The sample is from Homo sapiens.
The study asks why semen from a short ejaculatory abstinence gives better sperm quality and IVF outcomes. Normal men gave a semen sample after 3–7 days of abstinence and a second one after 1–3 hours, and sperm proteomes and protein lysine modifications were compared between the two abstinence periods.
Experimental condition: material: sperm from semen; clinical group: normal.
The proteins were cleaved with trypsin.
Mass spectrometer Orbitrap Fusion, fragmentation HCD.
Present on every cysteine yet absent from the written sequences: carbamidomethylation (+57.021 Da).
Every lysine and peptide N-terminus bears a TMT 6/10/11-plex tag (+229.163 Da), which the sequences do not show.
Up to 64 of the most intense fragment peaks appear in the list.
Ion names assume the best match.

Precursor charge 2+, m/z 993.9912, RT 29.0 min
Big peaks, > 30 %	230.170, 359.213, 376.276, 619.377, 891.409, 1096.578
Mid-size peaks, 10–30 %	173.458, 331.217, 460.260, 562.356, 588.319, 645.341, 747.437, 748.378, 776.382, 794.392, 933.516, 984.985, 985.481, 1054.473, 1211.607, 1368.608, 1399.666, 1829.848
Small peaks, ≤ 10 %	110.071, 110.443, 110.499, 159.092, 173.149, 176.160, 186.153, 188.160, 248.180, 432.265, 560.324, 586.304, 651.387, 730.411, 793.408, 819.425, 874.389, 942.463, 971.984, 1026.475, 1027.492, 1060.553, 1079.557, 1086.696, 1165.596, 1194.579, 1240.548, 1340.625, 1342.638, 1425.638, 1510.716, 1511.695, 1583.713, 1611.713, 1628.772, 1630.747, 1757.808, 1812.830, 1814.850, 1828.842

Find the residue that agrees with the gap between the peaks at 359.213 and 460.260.
The difference is 101.047, which corresponds to threonine (T), residue mass 101.048.

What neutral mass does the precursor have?
The neutral mass is 1985.968 Da, from (m/z − 1.00728) × 2.

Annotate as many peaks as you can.
- imm W, 159.092
- cleaved tag, 230.170
- a_1, 331.217
- b_1, 359.213
- y_1, 376.276
- a_2, 432.265
- b_2, 460.260
- a_3, 560.324
- y_2, 562.356
- b_3, 588.319
- y_3, 619.377
- b_4, 645.341
- y_4-NH3, 730.411
- y_4, 747.437
- b_5, 776.382
- b_6-NH3, 874.389
- b_6, 891.409
- y_5, 933.516
- p-H2O^2, 984.985
- p-NH3^2, 985.481
- a_7, 1026.475
- b_7, 1054.473
- y_6-NH3, 1079.557
- y_6, 1096.578
- y_7-NH3, 1194.579
- y_7, 1211.607
- b_8, 1240.548
- y_8, 1342.638
- b_9, 1368.608
- y_9, 1399.666
- b_10, 1425.638
- a_11, 1583.713
- b_11, 1611.713
- y_11, 1628.772

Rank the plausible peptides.
ETQGMN[+0.9840]YWQGWK (99%)

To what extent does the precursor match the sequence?
The theoretical value, m/z 993.9928, yields a relative error of -1.7 ppm.

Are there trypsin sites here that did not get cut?
It has none.